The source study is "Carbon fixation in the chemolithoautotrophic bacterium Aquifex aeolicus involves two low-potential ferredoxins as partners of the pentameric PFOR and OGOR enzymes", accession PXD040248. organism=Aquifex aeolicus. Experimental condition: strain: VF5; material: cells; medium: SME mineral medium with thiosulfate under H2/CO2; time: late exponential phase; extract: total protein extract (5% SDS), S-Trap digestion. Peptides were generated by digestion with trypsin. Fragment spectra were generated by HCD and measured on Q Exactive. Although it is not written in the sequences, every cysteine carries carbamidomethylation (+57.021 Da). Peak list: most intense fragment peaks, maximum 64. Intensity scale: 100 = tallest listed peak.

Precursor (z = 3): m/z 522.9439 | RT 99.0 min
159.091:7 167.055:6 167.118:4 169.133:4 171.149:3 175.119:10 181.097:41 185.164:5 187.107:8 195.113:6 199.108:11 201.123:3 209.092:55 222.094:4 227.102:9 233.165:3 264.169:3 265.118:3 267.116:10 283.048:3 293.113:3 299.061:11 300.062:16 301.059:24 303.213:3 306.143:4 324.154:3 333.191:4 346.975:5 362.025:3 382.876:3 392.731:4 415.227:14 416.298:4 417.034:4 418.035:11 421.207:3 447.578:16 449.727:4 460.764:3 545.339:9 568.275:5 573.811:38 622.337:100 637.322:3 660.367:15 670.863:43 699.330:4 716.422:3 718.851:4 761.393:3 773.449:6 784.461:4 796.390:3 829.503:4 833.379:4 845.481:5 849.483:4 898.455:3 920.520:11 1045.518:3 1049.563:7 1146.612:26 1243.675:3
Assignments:
167.118 → internal-PP-CO
175.119 → y_1
195.113 → internal-PP
199.108 → a_2
209.092 → b_2-H2O
227.102 → b_2
264.169 → y_4-H2O++
303.213 → y_2
306.143 → b_3-H2O
324.154 → b_3
415.227 → y_10+++
416.298 → y_3
421.207 → b_4
447.578 → y_11+++
460.764 → y_7++
545.339 → y_4
568.275 → internal-PPPEF
573.811 → y_9++
622.337 → y_10++
660.367 → y_5
670.863 → y_11++
699.330 → internal-PPEFID
773.449 → y_6
920.520 → y_7
1049.563 → y_8
1146.612 → y_9
1243.675 → y_10
Candidates, best first:
#1 EPPPPEFIDELKR 99%
Modifications: none | Molecular formula: C72H111N17O22 | Precursor mass error: +0.6 ppm | Matched intensity: 64% | Residues whose order the peaks leave open: E1-P2